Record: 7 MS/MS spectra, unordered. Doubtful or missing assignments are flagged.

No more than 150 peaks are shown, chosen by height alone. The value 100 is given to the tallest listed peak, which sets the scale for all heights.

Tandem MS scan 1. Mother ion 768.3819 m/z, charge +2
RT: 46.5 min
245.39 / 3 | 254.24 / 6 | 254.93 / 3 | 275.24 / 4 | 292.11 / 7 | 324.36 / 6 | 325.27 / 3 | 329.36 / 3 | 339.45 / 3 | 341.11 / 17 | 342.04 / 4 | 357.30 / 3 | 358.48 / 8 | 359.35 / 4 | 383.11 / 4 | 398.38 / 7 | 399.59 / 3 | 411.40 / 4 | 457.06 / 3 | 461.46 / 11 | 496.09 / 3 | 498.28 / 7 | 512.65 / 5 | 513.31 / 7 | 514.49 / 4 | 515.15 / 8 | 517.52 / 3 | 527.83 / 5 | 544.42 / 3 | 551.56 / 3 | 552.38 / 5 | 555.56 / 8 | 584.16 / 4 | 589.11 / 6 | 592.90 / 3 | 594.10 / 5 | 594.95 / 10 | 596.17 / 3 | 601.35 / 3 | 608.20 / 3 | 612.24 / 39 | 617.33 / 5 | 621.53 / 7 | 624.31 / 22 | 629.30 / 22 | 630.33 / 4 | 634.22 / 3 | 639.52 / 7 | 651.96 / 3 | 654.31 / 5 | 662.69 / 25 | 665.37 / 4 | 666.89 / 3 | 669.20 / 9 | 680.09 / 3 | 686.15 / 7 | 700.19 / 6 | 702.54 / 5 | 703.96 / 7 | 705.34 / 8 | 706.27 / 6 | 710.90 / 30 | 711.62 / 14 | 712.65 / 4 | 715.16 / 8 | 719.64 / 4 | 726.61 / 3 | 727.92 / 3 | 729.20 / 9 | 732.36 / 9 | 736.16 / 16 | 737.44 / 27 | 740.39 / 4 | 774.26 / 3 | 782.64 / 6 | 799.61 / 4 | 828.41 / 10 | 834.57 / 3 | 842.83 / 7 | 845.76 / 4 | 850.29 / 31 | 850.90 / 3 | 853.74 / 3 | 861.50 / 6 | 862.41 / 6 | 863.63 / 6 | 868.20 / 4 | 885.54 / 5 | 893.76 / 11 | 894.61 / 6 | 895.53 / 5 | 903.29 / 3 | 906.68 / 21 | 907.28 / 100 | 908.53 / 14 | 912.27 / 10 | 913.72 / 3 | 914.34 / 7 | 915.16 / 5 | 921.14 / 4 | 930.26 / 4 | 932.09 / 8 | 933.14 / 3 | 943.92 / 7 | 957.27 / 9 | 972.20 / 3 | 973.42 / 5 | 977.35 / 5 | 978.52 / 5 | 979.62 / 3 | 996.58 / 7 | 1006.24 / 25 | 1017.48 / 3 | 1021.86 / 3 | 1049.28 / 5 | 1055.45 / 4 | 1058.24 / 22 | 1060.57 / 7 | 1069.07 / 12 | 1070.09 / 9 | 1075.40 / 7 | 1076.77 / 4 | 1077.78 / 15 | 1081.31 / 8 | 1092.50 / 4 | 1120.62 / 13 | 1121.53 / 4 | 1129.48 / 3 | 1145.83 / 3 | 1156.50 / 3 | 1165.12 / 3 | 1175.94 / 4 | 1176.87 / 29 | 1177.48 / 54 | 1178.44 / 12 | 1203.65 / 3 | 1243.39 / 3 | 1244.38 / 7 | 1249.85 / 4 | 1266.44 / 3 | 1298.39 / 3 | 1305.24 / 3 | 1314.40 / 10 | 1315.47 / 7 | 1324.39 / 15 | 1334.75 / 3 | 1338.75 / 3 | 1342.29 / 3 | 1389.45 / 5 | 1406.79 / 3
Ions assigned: y3 = 275.24, y6 = 624.31, y7 = 737.44, y8 = 850.29, y9 = 907.28, y10 = 1006.24, y11 = 1120.62, y12 = 1177.48, y13 = 1324.39, y13^2 = 662.69, y14^2 = 711.62, b6 = 629.30, b9 = 912.27, b10 = 1075.40, b3-18 = 341.11, b6-17 = 612.24, b7-17 = 669.20, a6 = 601.35, b6 iso1 = 630.33, y11 iso1 = 1121.53, y12 iso1 = 1178.44
Rank 1: NPFGNVGLLM[Dioxidation]GEAGK, probability 90%
Monoisotopic mass: 1534.7450 Da
Source protein: Very long-chain specific acyl-CoA dehydrogenase, mitochondrial (Acadvl, P50544)
Protein's organism: Mus musculus

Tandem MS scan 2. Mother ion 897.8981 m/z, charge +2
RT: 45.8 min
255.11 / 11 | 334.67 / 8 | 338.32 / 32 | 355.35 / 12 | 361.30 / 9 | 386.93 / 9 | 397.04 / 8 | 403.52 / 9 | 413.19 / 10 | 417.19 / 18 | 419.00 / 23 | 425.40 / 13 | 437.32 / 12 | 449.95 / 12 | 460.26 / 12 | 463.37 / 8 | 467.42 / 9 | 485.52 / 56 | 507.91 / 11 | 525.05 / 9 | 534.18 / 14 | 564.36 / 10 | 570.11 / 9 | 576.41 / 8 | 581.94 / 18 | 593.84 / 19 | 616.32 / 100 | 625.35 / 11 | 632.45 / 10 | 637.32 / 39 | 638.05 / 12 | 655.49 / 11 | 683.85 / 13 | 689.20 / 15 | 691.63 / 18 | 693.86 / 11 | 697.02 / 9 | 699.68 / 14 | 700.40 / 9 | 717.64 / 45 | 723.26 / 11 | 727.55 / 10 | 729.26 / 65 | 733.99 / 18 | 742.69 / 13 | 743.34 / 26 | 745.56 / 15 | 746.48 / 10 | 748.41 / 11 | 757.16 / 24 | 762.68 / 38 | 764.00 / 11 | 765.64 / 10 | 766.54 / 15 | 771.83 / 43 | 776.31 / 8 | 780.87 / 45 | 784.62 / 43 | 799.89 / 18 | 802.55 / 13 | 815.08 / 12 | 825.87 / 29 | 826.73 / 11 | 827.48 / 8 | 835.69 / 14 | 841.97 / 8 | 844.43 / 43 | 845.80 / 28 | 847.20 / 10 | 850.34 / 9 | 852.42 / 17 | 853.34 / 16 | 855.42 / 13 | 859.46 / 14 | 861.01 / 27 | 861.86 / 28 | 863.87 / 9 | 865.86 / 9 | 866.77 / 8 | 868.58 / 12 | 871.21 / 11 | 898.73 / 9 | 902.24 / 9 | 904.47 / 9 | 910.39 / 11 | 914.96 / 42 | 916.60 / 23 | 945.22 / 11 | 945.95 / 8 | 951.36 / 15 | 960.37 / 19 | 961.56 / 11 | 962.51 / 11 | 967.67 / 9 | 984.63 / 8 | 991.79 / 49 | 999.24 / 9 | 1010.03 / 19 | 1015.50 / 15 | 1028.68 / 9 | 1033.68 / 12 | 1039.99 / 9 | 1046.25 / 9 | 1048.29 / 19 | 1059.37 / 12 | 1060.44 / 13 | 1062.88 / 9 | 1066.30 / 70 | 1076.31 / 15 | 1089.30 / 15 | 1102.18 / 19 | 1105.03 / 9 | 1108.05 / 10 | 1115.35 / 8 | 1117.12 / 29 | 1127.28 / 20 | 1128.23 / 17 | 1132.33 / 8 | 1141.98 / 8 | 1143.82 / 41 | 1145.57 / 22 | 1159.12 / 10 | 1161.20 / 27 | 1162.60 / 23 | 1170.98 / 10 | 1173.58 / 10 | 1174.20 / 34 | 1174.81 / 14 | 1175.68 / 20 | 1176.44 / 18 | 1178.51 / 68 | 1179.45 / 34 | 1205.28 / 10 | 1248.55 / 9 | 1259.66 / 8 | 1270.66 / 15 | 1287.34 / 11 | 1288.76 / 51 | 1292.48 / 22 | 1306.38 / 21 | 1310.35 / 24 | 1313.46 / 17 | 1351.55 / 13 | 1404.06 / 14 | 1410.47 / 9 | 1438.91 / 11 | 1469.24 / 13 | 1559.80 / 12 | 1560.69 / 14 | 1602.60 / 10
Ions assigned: y2 = 338.32, y3 = 485.52, y4 = 616.32, y5 = 729.26, y6 = 844.43, y8 = 1060.44, y9 = 1174.20, y10 = 1288.76, y13 = 1560.69, y13^2 = 780.87, b8 = 850.34, b9 = 951.36, b10 = 1066.30, b4-18 = 361.30, b12-18 = 1292.48, b14-18 = 1602.60
Rank 1: SFGSQNNN[Deamidated]TDIMFYR, probability 55%; or SFGSQNN[Deamidated]NTDIMFYR, probability 35%; or SFGSQN[Deamidated]NNTDIMFYR, probability 5%
Source protein: Ryanodine receptor 2 (Ryr2, E9Q401)
Protein's organism: Mus musculus

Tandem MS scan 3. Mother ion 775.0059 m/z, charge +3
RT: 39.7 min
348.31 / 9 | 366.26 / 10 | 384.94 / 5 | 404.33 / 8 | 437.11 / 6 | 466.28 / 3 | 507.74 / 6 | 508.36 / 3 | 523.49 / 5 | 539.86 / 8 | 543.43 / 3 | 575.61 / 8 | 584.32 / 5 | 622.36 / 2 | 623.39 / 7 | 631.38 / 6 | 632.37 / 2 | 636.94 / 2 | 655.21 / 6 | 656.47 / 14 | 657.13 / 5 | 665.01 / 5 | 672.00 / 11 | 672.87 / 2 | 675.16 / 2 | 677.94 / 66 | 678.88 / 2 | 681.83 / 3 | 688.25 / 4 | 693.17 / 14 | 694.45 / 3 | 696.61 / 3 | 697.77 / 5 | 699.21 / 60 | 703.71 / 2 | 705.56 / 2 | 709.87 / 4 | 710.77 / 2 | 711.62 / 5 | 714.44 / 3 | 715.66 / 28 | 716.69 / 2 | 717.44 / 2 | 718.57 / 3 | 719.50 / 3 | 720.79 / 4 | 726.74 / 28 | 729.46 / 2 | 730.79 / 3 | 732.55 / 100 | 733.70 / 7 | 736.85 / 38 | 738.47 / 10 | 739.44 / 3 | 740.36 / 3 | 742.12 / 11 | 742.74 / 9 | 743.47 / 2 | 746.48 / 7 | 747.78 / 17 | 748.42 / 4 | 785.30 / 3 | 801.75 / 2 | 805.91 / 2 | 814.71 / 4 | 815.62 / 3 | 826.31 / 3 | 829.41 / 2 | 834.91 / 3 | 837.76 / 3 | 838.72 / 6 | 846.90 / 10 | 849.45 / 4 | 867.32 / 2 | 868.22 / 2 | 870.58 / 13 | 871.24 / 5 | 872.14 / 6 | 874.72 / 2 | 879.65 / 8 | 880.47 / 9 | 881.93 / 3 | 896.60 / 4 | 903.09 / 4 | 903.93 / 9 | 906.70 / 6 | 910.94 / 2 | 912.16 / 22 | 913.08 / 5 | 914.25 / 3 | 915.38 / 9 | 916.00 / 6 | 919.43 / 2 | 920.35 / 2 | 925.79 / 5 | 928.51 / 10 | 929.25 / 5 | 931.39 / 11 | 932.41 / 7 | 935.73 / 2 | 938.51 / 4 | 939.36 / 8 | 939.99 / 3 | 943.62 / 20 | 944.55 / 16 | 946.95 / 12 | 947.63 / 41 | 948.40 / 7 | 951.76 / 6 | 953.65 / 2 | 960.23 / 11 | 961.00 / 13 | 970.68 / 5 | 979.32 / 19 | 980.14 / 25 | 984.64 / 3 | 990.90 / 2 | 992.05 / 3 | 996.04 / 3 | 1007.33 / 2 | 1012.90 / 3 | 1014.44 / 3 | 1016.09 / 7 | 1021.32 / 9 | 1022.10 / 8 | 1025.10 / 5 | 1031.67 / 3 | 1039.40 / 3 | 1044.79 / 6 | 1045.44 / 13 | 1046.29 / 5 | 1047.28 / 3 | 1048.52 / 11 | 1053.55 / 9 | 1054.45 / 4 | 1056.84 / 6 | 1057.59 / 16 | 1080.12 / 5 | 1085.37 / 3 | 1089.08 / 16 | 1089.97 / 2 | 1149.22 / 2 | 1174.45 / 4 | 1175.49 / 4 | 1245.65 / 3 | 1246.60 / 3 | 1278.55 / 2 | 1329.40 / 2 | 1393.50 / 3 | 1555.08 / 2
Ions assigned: y3 = 404.33, y5 = 631.38, y7 = 931.39, y8 = 1045.44, y9 = 1174.45, y10 = 1245.65, y14^2 = 870.58, y16^2 = 979.32, y17^3 = 699.21, y18^3 = 736.85, b3 = 366.26, b4 = 437.11, b5 = 584.32, b6 = 655.21, b8 = 947.63, b9^2 = 539.86, b10^2 = 575.61, b11 = 1278.55, b14^2 = 846.90, b15^2 = 903.93, b16^2 = 960.23, b17^2 = 1053.55, b18^2 = 1089.08, y5 iso1 = 632.37, y7 iso1 = 932.41, y8 iso1 = 1046.29, y10 iso1 = 1246.60
Rank 1: DLHAM[Oxidation]AEM[Dioxidation]MAENYHNIWAK, probability 90%
Monoisotopic mass: 2321.9868 Da
Source protein: Ryanodine receptor 2 (Ryr2, E9Q401)
Protein's organism: Mus musculus

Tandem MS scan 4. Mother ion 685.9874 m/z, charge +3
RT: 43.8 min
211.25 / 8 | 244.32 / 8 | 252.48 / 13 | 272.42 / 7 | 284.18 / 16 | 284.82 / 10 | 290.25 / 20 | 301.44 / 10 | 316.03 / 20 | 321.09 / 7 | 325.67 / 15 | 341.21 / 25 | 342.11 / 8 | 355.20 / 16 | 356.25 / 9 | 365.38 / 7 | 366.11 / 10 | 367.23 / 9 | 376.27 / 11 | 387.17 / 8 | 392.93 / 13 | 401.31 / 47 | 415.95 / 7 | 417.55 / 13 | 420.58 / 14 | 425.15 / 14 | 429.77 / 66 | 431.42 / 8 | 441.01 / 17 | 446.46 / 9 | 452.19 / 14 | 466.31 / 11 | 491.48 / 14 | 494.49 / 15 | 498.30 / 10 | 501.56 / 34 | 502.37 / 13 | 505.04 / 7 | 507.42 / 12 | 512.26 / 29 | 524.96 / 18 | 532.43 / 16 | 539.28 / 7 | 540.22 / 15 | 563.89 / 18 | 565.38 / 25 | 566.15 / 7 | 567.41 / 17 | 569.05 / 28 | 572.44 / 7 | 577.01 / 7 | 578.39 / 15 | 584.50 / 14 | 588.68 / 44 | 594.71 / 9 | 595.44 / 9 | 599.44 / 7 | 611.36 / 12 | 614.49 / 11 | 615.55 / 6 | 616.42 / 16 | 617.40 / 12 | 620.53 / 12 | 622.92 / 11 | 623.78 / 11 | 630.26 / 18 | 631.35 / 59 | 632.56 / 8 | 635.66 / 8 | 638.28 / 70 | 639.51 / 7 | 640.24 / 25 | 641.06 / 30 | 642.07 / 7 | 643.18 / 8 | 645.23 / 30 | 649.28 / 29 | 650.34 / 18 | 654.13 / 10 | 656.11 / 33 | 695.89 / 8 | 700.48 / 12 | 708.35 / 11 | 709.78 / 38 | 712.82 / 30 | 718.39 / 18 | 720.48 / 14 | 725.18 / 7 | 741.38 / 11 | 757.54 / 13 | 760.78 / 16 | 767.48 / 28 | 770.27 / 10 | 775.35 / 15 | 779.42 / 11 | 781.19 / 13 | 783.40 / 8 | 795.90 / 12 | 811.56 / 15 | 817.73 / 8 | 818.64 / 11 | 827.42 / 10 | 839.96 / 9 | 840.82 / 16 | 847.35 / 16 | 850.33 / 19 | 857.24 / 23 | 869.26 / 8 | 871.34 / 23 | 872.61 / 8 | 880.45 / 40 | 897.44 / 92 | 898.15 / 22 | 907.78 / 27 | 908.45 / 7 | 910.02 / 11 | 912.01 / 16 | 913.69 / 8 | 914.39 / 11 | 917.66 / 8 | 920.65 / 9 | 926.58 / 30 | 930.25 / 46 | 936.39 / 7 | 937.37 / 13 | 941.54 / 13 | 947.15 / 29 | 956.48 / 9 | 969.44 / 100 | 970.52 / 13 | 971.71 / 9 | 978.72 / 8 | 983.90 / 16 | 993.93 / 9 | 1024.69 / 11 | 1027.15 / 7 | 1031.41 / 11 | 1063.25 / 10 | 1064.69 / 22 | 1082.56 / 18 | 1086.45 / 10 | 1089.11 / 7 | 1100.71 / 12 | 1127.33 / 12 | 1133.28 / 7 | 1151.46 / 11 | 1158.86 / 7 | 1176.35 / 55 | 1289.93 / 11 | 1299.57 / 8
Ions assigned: y4 = 376.27, y6 = 638.28, y7 = 767.48, y8 = 880.45, y8^2 = 441.01, y13^2 = 775.35, y14^2 = 839.96, y15^2 = 897.44, y16^2 = 947.15, b5 = 578.39, b8^2 = 532.43, b9 = 1176.35, b9^2 = 588.68, b10^2 = 645.23, b11^2 = 709.78, b12^2 = 783.40, b14^2 = 869.26, b16^2 = 941.54
Rank 1: YVDEAH[Carbamidomethyl]QYILEFDGGSR, probability 70%

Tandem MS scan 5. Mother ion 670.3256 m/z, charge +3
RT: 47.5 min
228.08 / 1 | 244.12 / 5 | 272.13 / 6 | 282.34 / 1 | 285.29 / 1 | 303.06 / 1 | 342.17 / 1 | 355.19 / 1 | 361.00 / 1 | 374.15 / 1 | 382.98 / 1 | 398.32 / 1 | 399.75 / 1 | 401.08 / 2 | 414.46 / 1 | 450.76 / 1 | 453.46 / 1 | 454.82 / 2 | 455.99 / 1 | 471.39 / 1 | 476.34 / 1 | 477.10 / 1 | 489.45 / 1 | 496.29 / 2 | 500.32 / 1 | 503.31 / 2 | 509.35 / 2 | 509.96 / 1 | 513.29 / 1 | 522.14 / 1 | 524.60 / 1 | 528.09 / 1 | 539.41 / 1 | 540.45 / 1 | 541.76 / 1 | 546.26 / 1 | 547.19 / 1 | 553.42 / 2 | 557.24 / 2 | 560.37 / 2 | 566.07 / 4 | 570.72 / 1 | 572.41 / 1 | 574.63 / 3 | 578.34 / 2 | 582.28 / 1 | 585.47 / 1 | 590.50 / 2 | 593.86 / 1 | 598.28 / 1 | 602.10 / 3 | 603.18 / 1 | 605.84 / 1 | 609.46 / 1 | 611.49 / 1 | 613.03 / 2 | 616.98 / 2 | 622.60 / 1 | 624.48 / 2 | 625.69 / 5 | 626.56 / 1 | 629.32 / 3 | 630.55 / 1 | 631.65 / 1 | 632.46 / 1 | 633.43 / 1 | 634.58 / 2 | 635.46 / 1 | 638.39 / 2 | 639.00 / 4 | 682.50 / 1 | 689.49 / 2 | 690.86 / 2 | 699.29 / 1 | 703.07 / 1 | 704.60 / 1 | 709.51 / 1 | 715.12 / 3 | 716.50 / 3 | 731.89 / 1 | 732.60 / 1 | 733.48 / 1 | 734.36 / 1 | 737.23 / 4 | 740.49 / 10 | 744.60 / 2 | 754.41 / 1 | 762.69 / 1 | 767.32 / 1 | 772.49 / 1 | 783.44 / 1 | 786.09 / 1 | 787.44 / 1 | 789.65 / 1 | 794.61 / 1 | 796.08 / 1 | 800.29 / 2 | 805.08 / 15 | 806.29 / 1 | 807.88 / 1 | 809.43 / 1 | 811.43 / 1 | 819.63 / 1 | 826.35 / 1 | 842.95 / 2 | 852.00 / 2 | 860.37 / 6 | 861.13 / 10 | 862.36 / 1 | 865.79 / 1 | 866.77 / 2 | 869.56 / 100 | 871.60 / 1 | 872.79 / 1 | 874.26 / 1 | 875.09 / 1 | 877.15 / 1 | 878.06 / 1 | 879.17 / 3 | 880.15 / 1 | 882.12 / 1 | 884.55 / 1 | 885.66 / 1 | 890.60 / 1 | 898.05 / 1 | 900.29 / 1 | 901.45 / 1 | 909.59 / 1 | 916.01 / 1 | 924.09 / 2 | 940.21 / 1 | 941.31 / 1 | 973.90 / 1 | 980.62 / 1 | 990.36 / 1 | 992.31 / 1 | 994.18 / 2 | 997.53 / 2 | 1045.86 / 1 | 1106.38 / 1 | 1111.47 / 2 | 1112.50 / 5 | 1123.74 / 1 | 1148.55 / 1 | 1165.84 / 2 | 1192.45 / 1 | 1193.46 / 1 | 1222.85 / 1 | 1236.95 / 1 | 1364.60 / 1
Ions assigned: y8^2 = 509.35, y11^2 = 740.49, y12^2 = 805.08, y13^2 = 869.56, b2 = 272.13, b3 = 401.08, b6 = 879.17, b8^2 = 574.63, y9-18 = 1112.50, y10-18^2 = 638.39, y13-18^2 = 860.37, b6 iso1 = 880.15
Rank 1: [Carbamidomethyl]-DVEEWYIRQTEELNK, probability 55%; or D[Carbamidomethyl]VEEWYIRQTEELNK, probability 15%

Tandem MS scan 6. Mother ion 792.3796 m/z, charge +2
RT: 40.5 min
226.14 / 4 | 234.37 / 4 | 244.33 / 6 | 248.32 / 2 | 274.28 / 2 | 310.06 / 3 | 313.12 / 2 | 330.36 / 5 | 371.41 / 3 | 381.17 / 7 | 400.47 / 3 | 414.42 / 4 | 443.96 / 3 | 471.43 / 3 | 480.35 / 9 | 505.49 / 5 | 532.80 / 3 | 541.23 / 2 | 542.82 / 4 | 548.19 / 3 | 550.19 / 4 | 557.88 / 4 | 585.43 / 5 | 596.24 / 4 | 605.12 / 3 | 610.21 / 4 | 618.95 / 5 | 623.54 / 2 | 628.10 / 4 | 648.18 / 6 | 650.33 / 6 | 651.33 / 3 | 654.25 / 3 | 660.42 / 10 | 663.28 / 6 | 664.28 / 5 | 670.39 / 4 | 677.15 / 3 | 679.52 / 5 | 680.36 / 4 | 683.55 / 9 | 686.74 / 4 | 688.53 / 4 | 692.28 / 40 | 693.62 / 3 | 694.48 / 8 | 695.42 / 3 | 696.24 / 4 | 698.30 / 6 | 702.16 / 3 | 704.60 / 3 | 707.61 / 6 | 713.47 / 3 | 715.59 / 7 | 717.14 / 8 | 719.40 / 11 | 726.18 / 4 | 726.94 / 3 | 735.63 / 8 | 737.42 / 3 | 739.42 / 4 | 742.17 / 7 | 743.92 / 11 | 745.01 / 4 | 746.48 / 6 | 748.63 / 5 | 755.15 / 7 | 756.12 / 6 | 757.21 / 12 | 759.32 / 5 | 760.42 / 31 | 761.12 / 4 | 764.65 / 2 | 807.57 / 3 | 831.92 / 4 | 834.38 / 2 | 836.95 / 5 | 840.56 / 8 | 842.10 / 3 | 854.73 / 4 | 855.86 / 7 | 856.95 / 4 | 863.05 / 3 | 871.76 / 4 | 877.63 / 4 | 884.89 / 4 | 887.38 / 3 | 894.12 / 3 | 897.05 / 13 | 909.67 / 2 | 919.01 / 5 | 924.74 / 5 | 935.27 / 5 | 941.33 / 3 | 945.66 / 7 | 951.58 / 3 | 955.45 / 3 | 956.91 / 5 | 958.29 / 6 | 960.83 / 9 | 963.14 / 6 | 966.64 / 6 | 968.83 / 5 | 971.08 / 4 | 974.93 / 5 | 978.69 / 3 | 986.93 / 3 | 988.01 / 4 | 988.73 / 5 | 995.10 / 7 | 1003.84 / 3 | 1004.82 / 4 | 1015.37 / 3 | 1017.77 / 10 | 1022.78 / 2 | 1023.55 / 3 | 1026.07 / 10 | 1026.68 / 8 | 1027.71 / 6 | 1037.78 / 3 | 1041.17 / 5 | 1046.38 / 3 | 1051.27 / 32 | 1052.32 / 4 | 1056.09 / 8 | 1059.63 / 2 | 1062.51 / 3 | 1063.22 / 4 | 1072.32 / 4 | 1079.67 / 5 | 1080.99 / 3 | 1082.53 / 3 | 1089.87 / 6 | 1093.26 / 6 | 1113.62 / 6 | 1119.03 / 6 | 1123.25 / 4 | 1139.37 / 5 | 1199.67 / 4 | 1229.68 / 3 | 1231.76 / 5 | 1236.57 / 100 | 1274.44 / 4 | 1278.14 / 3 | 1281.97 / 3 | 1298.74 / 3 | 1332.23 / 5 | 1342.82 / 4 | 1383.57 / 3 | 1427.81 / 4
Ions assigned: y3 = 381.17, y4 = 480.35, y8 = 1026.68, y10 = 1236.57, y11 = 1383.57, y11^2 = 692.28, y12^2 = 735.63, y11-18^2 = 683.55, y8 iso1 = 1027.71
Rank 1: LSM[Oxidation]PIE[Carbamidomethyl]C[Carbamidomethyl]AEVFSK, probability 65%; or LSM[Oxidation]PIEC[Carbamidomethyl]AE[Carbamidomethyl]VFSK, probability 5%

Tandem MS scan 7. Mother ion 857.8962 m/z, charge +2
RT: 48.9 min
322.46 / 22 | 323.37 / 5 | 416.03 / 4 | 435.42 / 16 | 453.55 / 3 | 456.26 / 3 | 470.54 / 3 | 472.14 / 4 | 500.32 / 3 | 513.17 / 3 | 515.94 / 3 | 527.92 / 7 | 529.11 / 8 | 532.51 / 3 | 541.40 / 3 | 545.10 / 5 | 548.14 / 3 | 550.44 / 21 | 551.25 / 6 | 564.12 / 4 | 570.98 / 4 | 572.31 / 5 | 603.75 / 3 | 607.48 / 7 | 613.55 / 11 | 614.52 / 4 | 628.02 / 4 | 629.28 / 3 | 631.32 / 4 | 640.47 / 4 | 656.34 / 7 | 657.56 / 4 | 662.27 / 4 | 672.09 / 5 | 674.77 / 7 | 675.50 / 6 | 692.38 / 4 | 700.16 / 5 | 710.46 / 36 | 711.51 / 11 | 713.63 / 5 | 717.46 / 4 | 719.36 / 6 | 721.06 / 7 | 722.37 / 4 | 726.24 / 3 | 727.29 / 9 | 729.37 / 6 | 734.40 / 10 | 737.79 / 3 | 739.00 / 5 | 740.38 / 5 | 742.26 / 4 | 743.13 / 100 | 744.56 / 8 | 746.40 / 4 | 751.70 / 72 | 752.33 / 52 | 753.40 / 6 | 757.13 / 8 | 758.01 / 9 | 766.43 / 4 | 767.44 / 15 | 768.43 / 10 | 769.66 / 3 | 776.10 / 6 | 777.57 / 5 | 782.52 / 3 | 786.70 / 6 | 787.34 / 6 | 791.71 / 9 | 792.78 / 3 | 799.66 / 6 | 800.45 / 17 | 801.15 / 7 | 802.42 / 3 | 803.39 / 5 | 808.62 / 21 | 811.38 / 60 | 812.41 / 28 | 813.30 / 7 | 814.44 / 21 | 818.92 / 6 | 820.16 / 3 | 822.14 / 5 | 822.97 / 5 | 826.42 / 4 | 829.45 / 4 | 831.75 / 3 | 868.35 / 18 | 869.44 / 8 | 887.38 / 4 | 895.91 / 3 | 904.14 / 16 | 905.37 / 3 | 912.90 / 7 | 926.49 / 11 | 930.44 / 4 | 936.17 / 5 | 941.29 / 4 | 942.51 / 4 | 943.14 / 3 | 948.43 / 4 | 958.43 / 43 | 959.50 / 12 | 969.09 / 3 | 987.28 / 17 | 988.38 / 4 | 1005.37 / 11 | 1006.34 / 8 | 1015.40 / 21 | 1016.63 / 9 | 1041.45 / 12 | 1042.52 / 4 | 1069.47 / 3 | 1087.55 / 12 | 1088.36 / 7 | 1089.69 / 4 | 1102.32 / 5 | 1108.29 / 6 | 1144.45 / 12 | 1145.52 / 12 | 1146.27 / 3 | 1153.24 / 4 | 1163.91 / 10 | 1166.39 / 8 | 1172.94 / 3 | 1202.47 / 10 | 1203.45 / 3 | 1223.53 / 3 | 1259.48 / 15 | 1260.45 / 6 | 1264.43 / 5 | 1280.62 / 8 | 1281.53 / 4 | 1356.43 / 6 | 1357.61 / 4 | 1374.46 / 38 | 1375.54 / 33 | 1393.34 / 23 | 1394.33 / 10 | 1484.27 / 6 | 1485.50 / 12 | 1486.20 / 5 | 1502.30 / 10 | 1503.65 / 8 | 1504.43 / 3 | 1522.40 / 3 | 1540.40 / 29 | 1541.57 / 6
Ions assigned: y3 = 435.42, y4 = 550.44, y5 = 710.46, y6 = 811.38, y7 = 958.43, y8 = 1087.55, y9 = 1259.48, y10 = 1374.46, y11^2 = 751.70, y12^2 = 808.62, b4 = 456.26, b8 = 1005.37, b10 = 1280.62, b11 = 1393.34, y8-18 = 1069.47, y11-17 = 1485.50, b6-17 = 740.38, b7-17 = 887.38, b8-18 = 987.28, y4 iso1 = 551.25, y5 iso1 = 711.51, y6 iso1 = 812.41, y7 iso1 = 959.50, b8 iso1 = 1006.34, y8 iso1 = 1088.36, y9 iso1 = 1260.45, b10 iso1 = 1281.53, y10 iso1 = 1375.54, b11 iso1 = 1394.33
Rank 1: VLQDD[Carbamidomethyl]EFTC[Carbamidomethyl]DLFR, probability 40%; or VLQDDE[Carbamidomethyl]FTC[Carbamidomethyl]DLFR, probability 25%; or VLQD[Carbamidomethyl]DEFTC[Carbamidomethyl]DLFR, probability 10%

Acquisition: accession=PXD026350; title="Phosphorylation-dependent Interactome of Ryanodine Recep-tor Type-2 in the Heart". Organism of origin: Mus musculus. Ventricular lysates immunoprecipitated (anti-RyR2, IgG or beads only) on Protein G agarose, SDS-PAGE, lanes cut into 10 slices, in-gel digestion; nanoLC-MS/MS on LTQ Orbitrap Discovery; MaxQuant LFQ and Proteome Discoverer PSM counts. Recorded for this sample: material: heart ventricle lysate. Peptides were produced with trypsin as the protease. The mass spectrometer used was LTQ Orbitrap Discovery, with CID as the fragmentation method. Fragment m/z values are accurate only to about 0.5.